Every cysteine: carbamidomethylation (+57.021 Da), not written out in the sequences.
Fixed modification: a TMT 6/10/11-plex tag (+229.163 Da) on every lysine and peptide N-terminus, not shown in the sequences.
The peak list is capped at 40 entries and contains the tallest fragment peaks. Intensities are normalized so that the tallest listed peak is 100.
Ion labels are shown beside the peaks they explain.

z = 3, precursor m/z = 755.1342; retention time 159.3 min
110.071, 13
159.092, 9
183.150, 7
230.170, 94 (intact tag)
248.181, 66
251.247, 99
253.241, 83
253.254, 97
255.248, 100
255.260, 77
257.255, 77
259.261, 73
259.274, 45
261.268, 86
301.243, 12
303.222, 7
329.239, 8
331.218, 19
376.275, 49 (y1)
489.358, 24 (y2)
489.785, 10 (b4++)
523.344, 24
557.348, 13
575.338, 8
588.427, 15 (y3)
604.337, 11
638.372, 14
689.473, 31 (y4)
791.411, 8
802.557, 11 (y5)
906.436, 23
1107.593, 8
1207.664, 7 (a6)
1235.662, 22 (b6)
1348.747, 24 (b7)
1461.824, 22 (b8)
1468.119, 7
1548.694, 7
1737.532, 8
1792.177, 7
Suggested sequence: FEKDEQLLITVIK (99%)
Modified residues: only the fixed ones | Chemical formula: C97[13C]12H182N19[15N]3O28 | Monoisotopic mass: 2262.3808 Da | Precursor mass error: +0.0 ppm | Share of listed intensity explained: 23% | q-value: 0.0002 | Protein's organism: Mytilus galloprovincialis | Neutral mass: 2262.381 Da | Order not shown by the fragments: F1-D4, E5-Q6

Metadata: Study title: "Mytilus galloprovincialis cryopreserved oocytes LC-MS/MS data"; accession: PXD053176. In terms of species, the sample is from Mytilus galloprovincialis. Experimental condition: material: oocytes; multiplexed conditions: seawater control, DMSO 1.5 M, ethylene glycol 1.5 M, each cryoprotectant with flash freezing or monitored slow freezing; fraction: 7. The protease used was trypsin. Instrument | LTQ Orbitrap Elite.